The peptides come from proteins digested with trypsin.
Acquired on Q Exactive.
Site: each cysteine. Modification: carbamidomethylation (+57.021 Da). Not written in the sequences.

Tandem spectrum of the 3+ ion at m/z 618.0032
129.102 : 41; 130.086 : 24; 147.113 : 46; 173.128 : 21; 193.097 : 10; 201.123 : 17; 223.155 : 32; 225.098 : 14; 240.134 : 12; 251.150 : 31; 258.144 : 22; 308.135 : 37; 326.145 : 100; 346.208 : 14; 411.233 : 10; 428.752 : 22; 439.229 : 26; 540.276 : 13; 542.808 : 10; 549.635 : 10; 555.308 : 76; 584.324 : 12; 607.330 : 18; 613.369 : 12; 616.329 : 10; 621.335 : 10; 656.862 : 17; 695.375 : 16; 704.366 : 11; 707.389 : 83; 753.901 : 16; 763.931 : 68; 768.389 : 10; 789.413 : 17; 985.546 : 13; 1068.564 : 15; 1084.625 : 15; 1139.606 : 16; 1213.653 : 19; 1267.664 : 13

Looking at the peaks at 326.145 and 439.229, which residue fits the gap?
Measured gap 113.084 versus residue mass 113.084: a match to leucine or isoleucine (L/I).

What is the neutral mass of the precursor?
In daltons, 1850.988, from (m/z − 1.00728) × 3.

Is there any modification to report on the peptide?
No, there is none to report.

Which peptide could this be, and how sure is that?
TSHITVEVESRPAVAQK
Probability: 99%

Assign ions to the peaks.
129.10 y1-18
130.09 y1-17
147.11 y1
173.13 internal-TV-28
201.12 internal-TV
223.16 internal-HI-28
225.10 internal-SH
251.15 internal-HI
258.14 y2-17
308.14 b3-18
326.15 b3
346.21 y3
411.23 a4
428.75 y8^2
439.23 b4
540.28 b5
542.81 y10^2
555.31 y15^3
584.32 y16^3
607.33 y11^2
613.37 y6
621.34 b6-18
656.86 y12^2
704.37 b13^2
707.39 y13^2
753.90 b14^2
763.93 y14^2
768.39 b7
789.41 b15^2
985.55 y9
1213.65 y11